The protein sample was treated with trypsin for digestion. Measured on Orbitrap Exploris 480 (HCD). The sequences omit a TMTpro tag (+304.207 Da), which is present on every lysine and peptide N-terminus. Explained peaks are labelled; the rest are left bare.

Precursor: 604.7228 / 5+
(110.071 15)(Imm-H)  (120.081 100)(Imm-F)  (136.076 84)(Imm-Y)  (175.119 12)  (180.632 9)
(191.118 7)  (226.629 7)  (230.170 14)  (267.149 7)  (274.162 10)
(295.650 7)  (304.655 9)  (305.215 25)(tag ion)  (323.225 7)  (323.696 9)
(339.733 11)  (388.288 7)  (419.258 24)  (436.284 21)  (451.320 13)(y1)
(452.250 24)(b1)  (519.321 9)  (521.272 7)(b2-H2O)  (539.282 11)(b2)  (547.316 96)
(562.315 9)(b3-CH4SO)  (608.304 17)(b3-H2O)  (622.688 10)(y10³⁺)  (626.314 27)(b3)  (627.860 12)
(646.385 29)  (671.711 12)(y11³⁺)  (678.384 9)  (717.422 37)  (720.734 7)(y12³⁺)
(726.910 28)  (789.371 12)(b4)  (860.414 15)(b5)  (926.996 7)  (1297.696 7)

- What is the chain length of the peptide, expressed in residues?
  Its length is 17 residues.

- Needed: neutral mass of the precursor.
  It comes to 3018.578 Da, via (m/z − 1.00728) × 5.

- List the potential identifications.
  M(ox)SSYAFFVQTCREEHKK (99%)

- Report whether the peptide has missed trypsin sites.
  2, on the C-terminal side of R12 and K16.

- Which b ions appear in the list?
  b1, b2, b3, b4 and b5.

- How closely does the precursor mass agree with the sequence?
  Calculated m/z: 604.7248; error: -3.3 ppm.